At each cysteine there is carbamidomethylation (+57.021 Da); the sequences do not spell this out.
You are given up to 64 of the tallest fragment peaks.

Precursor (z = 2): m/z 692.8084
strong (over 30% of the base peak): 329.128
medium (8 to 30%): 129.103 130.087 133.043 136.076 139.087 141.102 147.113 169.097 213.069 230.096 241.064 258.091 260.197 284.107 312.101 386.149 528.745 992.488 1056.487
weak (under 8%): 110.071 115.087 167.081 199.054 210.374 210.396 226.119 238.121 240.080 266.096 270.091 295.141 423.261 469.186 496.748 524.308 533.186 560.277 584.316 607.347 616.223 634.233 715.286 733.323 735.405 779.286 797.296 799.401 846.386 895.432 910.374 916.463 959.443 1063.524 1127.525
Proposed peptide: CPAPCQM[Oxidation]TYIK (99%)
Molecular formula: C58H93N15O18S3 | Calculated monoisotopic mass: 1383.5985 Da | Matched intensity: 73% | Precursor neutral mass: 1383.602 Da
Fragment annotation: y1 +K = 147.113, y2 +I = 260.197, y3 +Y = 423.261, y4 +T = 524.308, y6 +QM[Oxidation] = 799.401, y7 +C = 959.443, y8 +P = 1056.487, y8++ = 528.745, y9 +A = 1127.525, b2 +CP = 258.091, b3 +A = 329.128, y1-H2O = 129.103, y1-NH3 = 130.087, y5-CH4SO = 607.347, y6-CH4SO = 735.405, y7-CH4SO = 895.432, y8-CH4SO = 992.488, y8-CH4SO++ = 496.748, y9-CH4SO = 1063.524, b2-H2O = 240.080, a1 = 133.043, a2 = 230.096, PA-CO internal = 141.102, PA internal = 169.097, PCQ internal = 386.149, PCQM[Oxidation] internal = 533.186, PCQM[Oxidation]T internal = 634.233, PCQM[Oxidation]TY internal = 797.296, imm Y = 136.076

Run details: The sample was digested using trypsin. Acquired on Q Exactive.